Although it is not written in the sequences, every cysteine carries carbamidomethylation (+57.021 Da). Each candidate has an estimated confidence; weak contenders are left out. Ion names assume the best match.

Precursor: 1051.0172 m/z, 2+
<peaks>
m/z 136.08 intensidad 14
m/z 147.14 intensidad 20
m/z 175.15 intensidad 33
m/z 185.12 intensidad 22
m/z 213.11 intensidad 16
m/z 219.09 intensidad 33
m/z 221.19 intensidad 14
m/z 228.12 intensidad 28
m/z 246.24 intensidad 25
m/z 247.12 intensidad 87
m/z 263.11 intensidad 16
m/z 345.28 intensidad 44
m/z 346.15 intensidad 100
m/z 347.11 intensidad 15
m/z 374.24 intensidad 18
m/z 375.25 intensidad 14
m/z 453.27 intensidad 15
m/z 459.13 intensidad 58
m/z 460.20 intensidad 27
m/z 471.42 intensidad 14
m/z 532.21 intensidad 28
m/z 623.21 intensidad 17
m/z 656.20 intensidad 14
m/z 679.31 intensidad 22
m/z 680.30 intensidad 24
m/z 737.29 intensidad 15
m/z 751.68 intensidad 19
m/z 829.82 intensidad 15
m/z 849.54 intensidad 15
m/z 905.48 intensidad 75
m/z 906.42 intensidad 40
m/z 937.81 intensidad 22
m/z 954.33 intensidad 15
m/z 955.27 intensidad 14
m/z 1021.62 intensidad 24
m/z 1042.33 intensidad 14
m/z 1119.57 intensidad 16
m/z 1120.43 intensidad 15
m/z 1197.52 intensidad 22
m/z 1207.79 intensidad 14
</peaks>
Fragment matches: 147.14 y1; 246.24 y2; 374.24 y4; 532.21 y6; 905.48 y9; 1119.57 y11; 247.12 b2; 346.15 b3; 459.13 b4; 228.12 y2-H2O; 219.09 a2; 679.31 y7 or y13²⁺; 1042.33 precursor-H2O²⁺; 906.42 y9 iso1
Leading candidate: DMVIVADTHVDPEFGTGAVK [99%]
Molecular formula: C92H145N23O31S; Precursor mass error: +0.0 ppm; Intensity explained: 53%; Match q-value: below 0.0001; From protein: Valine--tRNA ligase (valS, I7G5N8); Location: 263-282; Organism: Mycolicibacterium smegmatis; Observed mass: 2100.020 Da; Residues whose order the peaks leave open: D1-M2, V5-H9, V10-D11, P12-F14, G15-T16, G17-A18

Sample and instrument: The sample was sourced from Mycolicibacterium smegmatis. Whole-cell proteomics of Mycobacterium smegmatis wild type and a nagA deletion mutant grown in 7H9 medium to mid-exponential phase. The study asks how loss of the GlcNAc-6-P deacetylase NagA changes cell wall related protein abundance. Experimental condition: material: whole cells; medium: Middlebrook 7H9; time: mid-exponential phase (OD600 0.8); genotype: nagA deletion mutant. The digest was prepared with trypsin. Acquisition instrument: Orbitrap Fusion. Fragment tolerance: 0.5 m/z.